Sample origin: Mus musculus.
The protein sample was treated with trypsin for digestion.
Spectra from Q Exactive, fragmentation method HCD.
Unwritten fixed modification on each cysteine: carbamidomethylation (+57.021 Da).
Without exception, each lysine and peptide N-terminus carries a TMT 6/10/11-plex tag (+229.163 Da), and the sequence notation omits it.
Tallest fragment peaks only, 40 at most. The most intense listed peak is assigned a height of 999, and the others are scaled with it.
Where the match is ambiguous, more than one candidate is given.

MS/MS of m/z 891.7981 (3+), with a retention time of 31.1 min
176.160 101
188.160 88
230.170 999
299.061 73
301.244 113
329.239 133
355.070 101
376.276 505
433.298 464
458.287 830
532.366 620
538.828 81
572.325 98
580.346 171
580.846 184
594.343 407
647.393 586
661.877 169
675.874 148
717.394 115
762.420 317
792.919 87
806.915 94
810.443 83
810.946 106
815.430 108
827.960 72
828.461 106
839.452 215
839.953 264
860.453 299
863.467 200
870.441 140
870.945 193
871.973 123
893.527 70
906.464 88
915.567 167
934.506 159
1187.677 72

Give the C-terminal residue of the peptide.
Lysine, written K.

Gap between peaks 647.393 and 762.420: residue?
The gap comes to 115.027. The residue that fits is asparagine (N) with deamidation, residue mass 115.027.

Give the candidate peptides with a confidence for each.
VGKGDSGQYTCQATN(+0.98)DVGK [confident]

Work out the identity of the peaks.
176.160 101 unassigned
188.160 88 unassigned
230.170 999 whole tag
299.061 73 unassigned
301.244 113 a1
329.239 133 b1
355.070 101 unassigned
376.276 505 y1
433.298 464 y2
458.287 830 b5++
532.366 620 y3
538.828 81 unassigned
572.325 98 unassigned
580.346 171 unassigned
580.846 184 unassigned
594.343 407 b8++
647.393 586 y4
661.877 169 unassigned
675.874 148 b9++
717.394 115 b10-H2O++
762.420 317 y5
792.919 87 unassigned
806.915 94 unassigned
810.443 83 unassigned
810.946 106 unassigned
815.430 108 unassigned
827.960 72 unassigned
828.461 106 unassigned
839.452 215 unassigned
839.953 264 unassigned
860.453 299 unassigned
863.467 200 y6
870.441 140 b12++
870.945 193 b12++ 13C
871.973 123 unassigned
893.527 70 unassigned
906.464 88 unassigned
915.567 167 b5
934.506 159 y7
1187.677 72 b8

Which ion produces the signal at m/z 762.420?
Ion y5 is the peak at m/z 762.420: the last 5 residues (NDVGK), charge 1+.

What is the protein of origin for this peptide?
Titin (Ttn, A2ASS6), residues 7221 to 7239.